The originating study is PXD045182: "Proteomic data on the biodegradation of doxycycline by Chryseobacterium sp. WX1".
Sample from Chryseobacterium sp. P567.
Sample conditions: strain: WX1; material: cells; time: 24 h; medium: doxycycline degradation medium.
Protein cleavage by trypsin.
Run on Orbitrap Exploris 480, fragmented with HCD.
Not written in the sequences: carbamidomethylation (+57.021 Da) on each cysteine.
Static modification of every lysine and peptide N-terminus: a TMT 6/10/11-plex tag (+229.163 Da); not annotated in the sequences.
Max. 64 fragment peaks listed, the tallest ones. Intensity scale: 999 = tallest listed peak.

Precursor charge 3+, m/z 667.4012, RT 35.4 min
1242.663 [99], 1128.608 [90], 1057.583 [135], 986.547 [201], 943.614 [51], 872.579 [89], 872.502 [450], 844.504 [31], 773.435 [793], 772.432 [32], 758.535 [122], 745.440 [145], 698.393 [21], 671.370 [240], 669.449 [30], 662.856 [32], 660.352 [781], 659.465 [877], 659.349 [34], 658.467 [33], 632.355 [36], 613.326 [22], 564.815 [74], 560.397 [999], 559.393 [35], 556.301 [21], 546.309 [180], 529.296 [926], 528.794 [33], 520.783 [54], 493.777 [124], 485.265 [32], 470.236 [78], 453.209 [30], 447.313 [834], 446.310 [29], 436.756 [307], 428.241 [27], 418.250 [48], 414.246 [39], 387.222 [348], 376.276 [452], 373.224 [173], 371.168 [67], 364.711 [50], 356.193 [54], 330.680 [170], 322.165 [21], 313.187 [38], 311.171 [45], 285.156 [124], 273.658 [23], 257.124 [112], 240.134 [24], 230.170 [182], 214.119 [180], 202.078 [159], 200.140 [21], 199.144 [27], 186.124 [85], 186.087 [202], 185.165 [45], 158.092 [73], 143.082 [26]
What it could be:
1. STQNIVNAANVVIAK (0.99)
Formula: C82[13C]8H156N22[15N]2O26
Matched intensity: 69%
Bond coverage: 13 of 14
Precursor neutral mass: 1999.182 Da
Stretches of unproven order: S1-T2
Fragment assignments:
m/z 143.08: AA internal
m/z 158.09: NA-CO internal
m/z 186.09: NA internal
m/z 186.12: VN-CO internal
m/z 199.14: VV internal
m/z 214.12: VN internal
m/z 230.17: intact tag
m/z 257.12: NAA internal
m/z 285.16: VNA internal
m/z 313.19: NVV internal
m/z 356.19: QNI internal
m/z 371.17: NAAN internal
m/z 376.28: y(1)
m/z 418.25: b(2)
m/z 447.31: y(2)
m/z 546.31: b(3)
m/z 560.40: y(3)
m/z 632.36: a(4)
m/z 659.47: y(4)
m/z 660.35: b(4)
m/z 745.44: a(5)
m/z 758.54: y(5)
m/z 773.44: b(5)
m/z 844.50: a(6)
m/z 872.50: b(6)
m/z 872.58: y(6)
m/z 943.61: y(7)
m/z 986.55: b(7)
m/z 1057.58: b(8)
m/z 1242.66: b(10)